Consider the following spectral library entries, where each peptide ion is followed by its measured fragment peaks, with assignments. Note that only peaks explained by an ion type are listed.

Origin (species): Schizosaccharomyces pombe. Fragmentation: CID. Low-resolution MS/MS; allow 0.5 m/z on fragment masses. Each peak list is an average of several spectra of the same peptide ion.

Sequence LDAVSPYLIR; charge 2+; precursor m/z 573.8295
229.20=6 "b2+",
300.20=9 "b3+",
371.30=12 "a4+",
381.20=8 "b4-H2O+",
399.20=14 "b4+",
468.30=7 "b5-H2O+",
564.30=11 "y4+",
564.80=26 "p-H2O++",
661.40=31 "y5+",
748.40=100 "y6+",
749.50=6 "y6+ isotope",
847.40=13 "y7+",
918.50=19 "y8+",
972.50=4 "b9+"
Estimated probability: 99%

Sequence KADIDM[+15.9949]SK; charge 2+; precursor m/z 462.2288
200.10=5 "b2+",
297.20=5 "b3-H2O+",
298.20=5 "b3-NH3+",
315.20=13 "b3+",
381.20=36 "y3+",
382.20=5 "y3+ isotope",
428.30=6 "b4+",
496.20=11 "y4+",
497.20=3 "y4+ isotope",
525.30=4 "b5-H2O+",
526.40=11 "b5-NH3+",
543.30=32 "b5+",
544.30=7 "b5+ isotope",
609.20=33 "y5+",
610.30=7 "y5+ isotope",
724.30=48 "y6+",
725.30=15 "y6+ isotope",
795.40=100 "y7+",
796.40=33 "y7+ isotope"
Estimated probability: 99%

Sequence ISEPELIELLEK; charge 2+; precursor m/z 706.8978
312.10=11 "b3-H2O+",
389.30=4 "y3+",
502.40=7 "y4+",
538.30=3 "b5-H2O+",
542.40=34 "y9++",
606.90=7 "y10++",
631.40=27 "y5+",
632.40=5 "y5+ isotope",
651.40=6 "b6-H2O+",
669.40=5 "b6+",
697.90=15 "p-H2O++",
744.50=18 "y6+",
745.40=4 "y6+ isotope",
764.50=5 "b7-H2O+",
782.50=6 "b7+",
857.60=7 "y7+",
911.60=4 "b8+",
986.60=3 "y8+",
1083.60=100 "y9+",
1084.60=31 "y9+ isotope",
1212.60=13 "y10+",
1213.60=4 "y10+ isotope",
1299.70=6 "y11+"
Estimated probability: 99%